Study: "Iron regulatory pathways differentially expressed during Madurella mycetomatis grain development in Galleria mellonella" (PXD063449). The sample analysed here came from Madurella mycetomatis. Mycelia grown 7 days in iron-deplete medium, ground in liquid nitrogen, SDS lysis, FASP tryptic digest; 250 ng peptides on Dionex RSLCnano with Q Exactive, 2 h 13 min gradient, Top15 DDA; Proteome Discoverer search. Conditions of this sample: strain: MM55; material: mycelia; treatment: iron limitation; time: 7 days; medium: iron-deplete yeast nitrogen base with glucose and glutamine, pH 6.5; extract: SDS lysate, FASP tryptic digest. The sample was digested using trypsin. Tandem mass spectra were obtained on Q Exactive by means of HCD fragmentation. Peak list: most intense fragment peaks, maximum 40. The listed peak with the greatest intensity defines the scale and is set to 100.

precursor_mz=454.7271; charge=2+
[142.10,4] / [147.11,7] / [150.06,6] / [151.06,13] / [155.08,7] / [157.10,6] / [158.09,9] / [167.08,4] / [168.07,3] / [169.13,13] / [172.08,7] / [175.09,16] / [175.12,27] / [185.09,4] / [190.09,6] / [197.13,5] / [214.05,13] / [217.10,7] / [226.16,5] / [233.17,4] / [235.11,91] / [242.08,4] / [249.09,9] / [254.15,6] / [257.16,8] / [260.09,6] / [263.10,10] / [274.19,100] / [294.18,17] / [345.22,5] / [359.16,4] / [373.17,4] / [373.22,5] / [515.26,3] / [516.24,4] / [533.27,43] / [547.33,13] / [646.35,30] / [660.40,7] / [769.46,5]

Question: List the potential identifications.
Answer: {"DFIGSDVR": 0.95}

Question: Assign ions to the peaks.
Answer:
175.12: y1
274.19: y2
533.27: y5
646.35: y6
263.10: b2
158.09: y1-NH3
257.16: y2-NH3
515.26: y5-H2O
516.24: y5-NH3
235.11: a2
242.08: internal GSD-H2O
260.09: internal GSD
359.16: internal GSDV
373.17: internal IGSD

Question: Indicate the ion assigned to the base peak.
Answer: For m/z 274.19, the assignment is y2: the last 2 residues (VR), charge 1+.